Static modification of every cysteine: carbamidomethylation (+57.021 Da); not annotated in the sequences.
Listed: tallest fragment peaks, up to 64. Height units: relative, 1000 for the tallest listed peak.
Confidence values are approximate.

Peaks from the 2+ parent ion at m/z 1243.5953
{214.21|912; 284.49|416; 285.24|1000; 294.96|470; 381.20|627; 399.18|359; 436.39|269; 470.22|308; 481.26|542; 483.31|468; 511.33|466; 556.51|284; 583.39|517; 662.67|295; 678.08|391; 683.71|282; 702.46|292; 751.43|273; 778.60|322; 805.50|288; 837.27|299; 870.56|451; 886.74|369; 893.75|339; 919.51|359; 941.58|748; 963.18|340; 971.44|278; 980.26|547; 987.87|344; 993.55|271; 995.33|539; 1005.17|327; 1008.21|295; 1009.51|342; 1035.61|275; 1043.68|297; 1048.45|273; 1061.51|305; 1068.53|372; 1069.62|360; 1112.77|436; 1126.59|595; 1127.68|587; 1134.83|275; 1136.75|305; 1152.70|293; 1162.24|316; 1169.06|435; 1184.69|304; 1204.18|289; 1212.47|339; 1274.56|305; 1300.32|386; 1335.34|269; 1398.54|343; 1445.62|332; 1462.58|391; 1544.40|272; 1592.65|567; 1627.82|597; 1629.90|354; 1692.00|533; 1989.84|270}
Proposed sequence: VNAVNPTVVM[Oxidation]TSMGQATWSDPHK 85%; or VNAVNPTVVMTSM[Oxidation]GQATWSDPHK 15%
The fragments leave the site open.
Modified residues: oxidation on M10
Calculated monoisotopic mass: 2485.1730 Da
Mass error: +1.2 ppm
Protein match: L-xylulose reductase (DCXR, Q7Z4W1)
Residues: 174-196
Protein's organism: Homo sapiens
Precursor neutral mass: 2485.176 Da
Peak labels (first sequence): b2 (214.21); y2 (284.49); b3 (285.24); y3 (381.20); b5-NH3 (481.26); y5 (583.39); y6-H2O (751.43); y7 (870.56); y8 (941.58); y18^2+ (995.33); y10 (1126.59); y13 (1445.62); y14 (1592.65); y15 (1692.00)

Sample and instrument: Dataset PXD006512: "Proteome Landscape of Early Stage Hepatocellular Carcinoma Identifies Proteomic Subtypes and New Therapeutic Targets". Taxonomy: Homo sapiens. Protein digestion was performed with trypsin. For these measurements the instrument was Orbitrap Fusion and fragmentation was done by HCD. Fragments were measured at unit resolution, so match them within 0.5 m/z.